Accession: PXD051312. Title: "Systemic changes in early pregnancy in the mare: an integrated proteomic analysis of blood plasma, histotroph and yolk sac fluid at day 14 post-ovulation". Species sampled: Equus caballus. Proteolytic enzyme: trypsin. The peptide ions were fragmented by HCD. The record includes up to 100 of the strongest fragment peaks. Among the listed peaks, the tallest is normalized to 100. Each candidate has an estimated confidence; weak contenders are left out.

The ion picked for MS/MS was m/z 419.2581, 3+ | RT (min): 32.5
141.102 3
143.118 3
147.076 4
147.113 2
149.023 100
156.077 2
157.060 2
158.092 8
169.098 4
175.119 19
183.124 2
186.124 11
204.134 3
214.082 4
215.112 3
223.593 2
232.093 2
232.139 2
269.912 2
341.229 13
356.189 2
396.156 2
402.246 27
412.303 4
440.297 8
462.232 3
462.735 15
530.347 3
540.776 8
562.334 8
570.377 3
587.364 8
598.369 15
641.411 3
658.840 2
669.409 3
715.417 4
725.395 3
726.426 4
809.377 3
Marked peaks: y1-NH3 = 158.092, y1 = 175.119, y2-NH3 = 215.112, y2 = 232.139, b3 = 341.229, y4 = 402.246, a4 = 412.303, b4 = 440.297, y5 = 530.347, y6 = 587.364, b6 = 598.369, a7 = 641.411, b7 = 669.409, y8 = 715.417, b8 = 726.426
Proposed peptide: RALVTGAGKGIGR (0.99)
PTMs: none | Theoretical neutral mass: 1254.7521 Da | Precursor error: +0.3 ppm | Bonds covered: 9 of 12 | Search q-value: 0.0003 | Protein's organism: Equus caballus | Measured neutral mass: 1254.752 Da | Residues whose order the peaks leave open: R1-L3, G10-I11